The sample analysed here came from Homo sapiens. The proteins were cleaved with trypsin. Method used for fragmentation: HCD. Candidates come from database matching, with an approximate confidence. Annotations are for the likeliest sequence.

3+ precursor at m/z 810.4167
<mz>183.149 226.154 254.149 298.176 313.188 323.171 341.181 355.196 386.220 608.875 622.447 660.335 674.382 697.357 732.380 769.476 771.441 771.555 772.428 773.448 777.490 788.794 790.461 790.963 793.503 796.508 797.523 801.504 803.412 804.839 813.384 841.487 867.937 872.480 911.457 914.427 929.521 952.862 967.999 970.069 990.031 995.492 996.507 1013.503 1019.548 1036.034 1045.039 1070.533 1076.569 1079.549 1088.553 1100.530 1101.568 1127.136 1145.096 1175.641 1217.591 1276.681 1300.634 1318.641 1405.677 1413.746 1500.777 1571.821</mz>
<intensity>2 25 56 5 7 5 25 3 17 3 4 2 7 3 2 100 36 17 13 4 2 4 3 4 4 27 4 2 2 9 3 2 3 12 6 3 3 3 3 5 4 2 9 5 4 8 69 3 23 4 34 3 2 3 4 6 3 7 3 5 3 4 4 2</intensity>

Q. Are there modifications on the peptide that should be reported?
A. Yes. The peptide carries the following: carbamylation on the N-terminus.

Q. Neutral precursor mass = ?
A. First m/z − 1.00728, then × 3: 2428.228 Da.

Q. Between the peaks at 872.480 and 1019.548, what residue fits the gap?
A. That is a gap of 147.068, so it matches phenylalanine (F) (residue mass 147.068).

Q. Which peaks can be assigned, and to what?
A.
674.382,y6
386.220,y7(2+)
872.480,y8
1019.548,y9
1076.569,y10
1175.641,y11
1276.681,y12
1413.746,y13
1500.777,y14
1571.821,y15
867.937,y16(2+)
911.457,y17(2+)
967.999,y18(2+)
996.507,y19(2+)
1045.039,y20(2+)
1088.553,y21(2+)
1145.096,y22(2+)
254.149,b2
341.181,b3
1036.034,y20-H2O(2+)
1079.549,y21-H2O(2+)
323.171,b3-H2O
226.154,a2
313.188,a3
298.176,internal ISP
355.196,internal ISPG

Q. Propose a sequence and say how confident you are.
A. [Carbamyl]-PISPGLSYASHTVGFTPPTSLTR
P(correct): 99%
Alternatives: none

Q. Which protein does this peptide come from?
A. Coiled-coil domain-containing protein 6 (CCDC6, Q16204), residues 365 to 387.

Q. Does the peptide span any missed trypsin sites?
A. None present.